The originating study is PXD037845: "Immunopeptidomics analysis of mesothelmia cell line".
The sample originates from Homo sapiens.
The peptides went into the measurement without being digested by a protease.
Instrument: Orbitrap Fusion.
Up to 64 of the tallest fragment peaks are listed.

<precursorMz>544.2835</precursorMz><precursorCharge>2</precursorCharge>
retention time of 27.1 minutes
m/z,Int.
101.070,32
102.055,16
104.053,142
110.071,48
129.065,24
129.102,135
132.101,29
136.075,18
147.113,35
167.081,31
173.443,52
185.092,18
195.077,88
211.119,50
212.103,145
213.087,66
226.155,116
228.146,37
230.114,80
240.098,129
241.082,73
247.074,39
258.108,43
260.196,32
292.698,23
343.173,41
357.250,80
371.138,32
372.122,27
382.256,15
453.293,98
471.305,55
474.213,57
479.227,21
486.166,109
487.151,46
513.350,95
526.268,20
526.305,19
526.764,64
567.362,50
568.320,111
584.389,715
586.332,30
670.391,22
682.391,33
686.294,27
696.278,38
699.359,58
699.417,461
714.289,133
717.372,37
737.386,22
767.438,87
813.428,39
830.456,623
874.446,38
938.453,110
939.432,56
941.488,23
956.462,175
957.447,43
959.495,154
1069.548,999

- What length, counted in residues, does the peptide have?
  Residues: 9.

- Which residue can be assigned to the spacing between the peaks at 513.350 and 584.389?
  The residue matching the gap of 71.039 is alanine (A), residue mass 71.037.

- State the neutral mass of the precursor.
  1086.552 Da, the result of (m/z minus 1.00728) times 2.

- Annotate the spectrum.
  * 584.389 = y5
* 830.456 = y7
* 699.417 = y6
* 956.462 = b8
* 959.495 = y8
* 104.053 = imm. M
* 714.289 = b6-NH3
* 240.098 = b2-H2O
* 226.155 = int PK
* 938.453 = b8-H2O
* 486.166 = b4-H2O
* 453.293 = int ARPK
* 513.350 = y4
* 230.114 = a2
* 357.250 = y3
* 241.082 = b2-NH3
* 474.213 = int MDAR
* 939.432 = b8-NH3
* 567.362 = y5-NH3
* 487.151 = b4-NH3
* 258.108 = b2
* 343.173 = int DAR
* 813.428 = y7-NH3
* 247.074 = int MD
* 228.146 = int AR
* 682.391 = y6-NH3
* 101.070 = a1
* 371.138 = b3-H2O
* 260.196 = y2
* 132.101 = y1
* 372.122 = b3-NH3
* 941.488 = y8-H2O
* 292.698 = y5^2
* 102.055 = imm. E
* 382.256 = int RPK

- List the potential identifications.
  {"QEMDARPKL": "99%"}

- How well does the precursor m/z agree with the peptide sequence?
  From the calculated m/z, 544.2819, an error of +3.0 ppm follows.